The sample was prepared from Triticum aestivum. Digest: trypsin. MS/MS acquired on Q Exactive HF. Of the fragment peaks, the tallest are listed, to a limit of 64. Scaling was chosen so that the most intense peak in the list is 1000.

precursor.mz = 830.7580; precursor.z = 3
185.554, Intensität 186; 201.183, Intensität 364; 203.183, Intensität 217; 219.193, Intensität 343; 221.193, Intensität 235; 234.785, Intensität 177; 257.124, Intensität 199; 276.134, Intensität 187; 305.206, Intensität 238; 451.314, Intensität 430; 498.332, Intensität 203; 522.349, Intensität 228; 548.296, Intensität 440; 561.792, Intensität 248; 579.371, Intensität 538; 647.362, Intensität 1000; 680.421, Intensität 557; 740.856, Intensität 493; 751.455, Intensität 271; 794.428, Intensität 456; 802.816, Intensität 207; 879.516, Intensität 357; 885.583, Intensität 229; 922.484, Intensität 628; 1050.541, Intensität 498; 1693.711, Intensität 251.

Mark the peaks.
y(1) +K(+304.21) at 451.314, y(2) +A at 522.349, y(3) +G at 579.371, y(4) +T at 680.421, y(5) +A at 751.455, y(7) +GA at 879.516, b(2) +(+304.21)-EN at 548.296, b(3) +V at 647.362, b(4) +F at 794.428, b(5) +Q at 922.484, b(6) +Q at 1050.541, internal QQ at 257.124, internal FQ at 276.134

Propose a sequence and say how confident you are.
{"(+304.21)-ENVFQQAGGNMMGAATGAK(+304.21)": "very strong"}

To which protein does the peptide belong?
Group3 late embryogenesis abundant protein (Wrab17, A0A9R1GR52), residues 146 to 164.

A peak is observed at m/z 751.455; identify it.
What appears at m/z 751.455 is y(5), namely the last 5 residues (ATGAK), charge 1+.